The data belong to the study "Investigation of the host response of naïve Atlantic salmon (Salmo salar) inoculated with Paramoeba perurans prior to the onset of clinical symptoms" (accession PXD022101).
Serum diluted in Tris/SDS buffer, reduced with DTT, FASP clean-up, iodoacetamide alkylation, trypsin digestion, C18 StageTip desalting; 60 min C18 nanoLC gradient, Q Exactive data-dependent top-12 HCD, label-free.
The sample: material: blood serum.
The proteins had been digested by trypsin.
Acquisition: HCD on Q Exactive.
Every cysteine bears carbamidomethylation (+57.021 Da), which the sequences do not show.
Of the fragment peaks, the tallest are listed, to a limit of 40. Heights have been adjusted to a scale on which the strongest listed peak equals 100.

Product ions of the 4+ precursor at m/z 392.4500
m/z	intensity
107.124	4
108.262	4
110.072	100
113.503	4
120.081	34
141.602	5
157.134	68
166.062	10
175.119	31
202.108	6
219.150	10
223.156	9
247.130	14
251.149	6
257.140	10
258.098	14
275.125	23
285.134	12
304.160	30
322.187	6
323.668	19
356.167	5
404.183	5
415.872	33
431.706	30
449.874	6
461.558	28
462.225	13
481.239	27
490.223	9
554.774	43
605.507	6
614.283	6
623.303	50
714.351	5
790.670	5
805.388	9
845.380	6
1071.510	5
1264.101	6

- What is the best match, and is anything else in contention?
  AIHHFVTDRGEER, very strong, 99%

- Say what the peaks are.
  {"110.072": "imm. H", "120.081": "imm. F", "157.134": "a_2", "175.119": "y_1", "223.156": "internal-IH-CO", "247.130": "internal-HH-CO", "251.149": "internal-IH", "257.140": "internal-HF-CO", "275.125": "internal-HH", "285.134": "internal-HF", "304.160": "y_2", "322.187": "b_3", "323.668": "y_5++", "415.872": "y_10+++", "431.706": "y_7++", "461.558": "y_11+++", "481.239": "y_8++", "490.223": "y_4", "554.774": "y_9++", "623.303": "y_10++", "845.380": "y_7-NH3"}